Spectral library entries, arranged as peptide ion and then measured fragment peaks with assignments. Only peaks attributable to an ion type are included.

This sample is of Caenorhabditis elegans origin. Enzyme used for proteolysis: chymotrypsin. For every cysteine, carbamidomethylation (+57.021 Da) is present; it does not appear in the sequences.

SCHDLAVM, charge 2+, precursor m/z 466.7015
104.053 31 imm M
110.071 32 imm H
150.058 100 y1
249.125 28 y2
366.177 10 internal HDL
385.130 17 b3
413.123 11 internal CHD
437.215 18 internal HDLA
500.156 94 b4
585.245 27 a5
595.229 9 b5-H2O
613.240 69 b5
656.282 24 a6
666.266 13 b6-H2O
684.277 78 b6
783.351 10 b7
Est. probability: 99%

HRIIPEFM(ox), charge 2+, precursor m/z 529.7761
102.055 3 imm E
110.071 9 imm H
120.081 34 imm F
166.053 94 y1
199.108 9 internal PE-CO
227.103 31 internal PE
249.124 32 y2-CH4SO
260.672 13 b4++
277.141 20 b2-NH3
294.168 35 b2
313.122 55 y2
374.171 13 internal PEF
379.257 9 a3
389.242 3 b3-H2O
390.225 11 b3-NH3
424.154 5 y3-H2O
475.218 6 y4-CH4SO
492.341 52 a4
503.309 14 b4-NH3
520.336 75 b4
521.209 3 y4-H2O
539.217 27 y4
617.390 11 b5
718.436 58 a6
729.404 4 b6-NH3
746.431 100 b6
865.504 30 a7
893.498 15 b7
Est. probability: 99%

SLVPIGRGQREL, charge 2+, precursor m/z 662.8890
169.132 1 internal VP-CO
173.129 27 a2
183.150 7 internal PI-CO
197.129 2 internal VP
201.124 55 b2
211.145 4 internal PI
243.134 3 y2-H2O
300.193 5 b3
397.246 1 b4
424.268 2 internal PIGR
504.293 2 y9-H2O++
602.328 8 y5
798.423 19 y7-NH3
815.449 2 y7
911.508 10 y8-NH3
1007.576 2 y9-H2O
1008.561 100 y9-NH3
1025.588 45 y9
1036.641 3 a10
1064.635 11 b10
1107.630 9 y10-NH3
1124.656 9 y10
1165.685 9 a11
1193.680 9 b11
1237.743 2 y11
Est. probability: 99%

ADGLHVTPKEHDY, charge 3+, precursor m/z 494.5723
136.075 69 imm Y
159.076 52 a2
182.081 45 y1
187.071 40 b2
244.093 32 b3
297.108 19 y2
308.172 81 internal GLH
338.183 24 internal HVT
382.136 26 internal EHD
395.205 33 internal KEH
407.240 19 internal GLHV
423.199 83 internal DGLH
434.167 75 y3
492.257 29 internal PKEH
545.199 18 y4-H2O
563.211 28 y4
565.310 27 a6
575.294 18 b6-H2O
593.305 55 b6
607.285 51 internal PKEHD
691.307 30 y5
788.358 100 y6
889.407 86 y7
988.476 40 y8
1125.535 55 y9
1295.639 21 y11
1410.667 21 y12
Est. probability: 99%